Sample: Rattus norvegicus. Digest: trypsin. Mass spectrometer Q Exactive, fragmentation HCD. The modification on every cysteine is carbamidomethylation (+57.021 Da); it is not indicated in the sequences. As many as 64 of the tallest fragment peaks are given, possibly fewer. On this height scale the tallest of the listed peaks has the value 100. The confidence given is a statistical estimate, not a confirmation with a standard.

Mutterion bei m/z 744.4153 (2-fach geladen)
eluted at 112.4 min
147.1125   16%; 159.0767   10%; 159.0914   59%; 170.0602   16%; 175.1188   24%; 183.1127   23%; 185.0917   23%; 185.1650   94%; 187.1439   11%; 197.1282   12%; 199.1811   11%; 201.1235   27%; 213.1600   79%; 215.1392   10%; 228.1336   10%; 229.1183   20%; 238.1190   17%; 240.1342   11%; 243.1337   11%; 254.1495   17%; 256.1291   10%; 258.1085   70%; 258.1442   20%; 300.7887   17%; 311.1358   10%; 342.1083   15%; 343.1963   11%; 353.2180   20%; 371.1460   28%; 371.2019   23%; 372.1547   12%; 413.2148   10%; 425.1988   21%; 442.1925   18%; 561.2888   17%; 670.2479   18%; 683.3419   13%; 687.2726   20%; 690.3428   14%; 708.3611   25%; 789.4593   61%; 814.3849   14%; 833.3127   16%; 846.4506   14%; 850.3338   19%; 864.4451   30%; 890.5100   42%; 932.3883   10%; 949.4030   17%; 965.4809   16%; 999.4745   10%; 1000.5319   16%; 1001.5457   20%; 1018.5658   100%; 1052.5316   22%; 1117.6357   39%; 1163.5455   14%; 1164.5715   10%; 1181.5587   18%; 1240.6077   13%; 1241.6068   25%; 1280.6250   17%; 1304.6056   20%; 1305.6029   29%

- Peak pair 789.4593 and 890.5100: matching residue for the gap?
  The match is threonine (T): gap 101.0507, residue mass 101.0477.

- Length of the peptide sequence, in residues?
  Its length is 13 residues.

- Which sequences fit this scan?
  * GAELVQTPLQLYR (confidence 0.99)

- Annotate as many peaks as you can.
  175.1188 [y1], 258.1085 [b3], 789.4593 [y6], 890.5100 [y7], 1001.5457 [y8-NH3], 1018.5658 [y8], 1117.6357 [y9]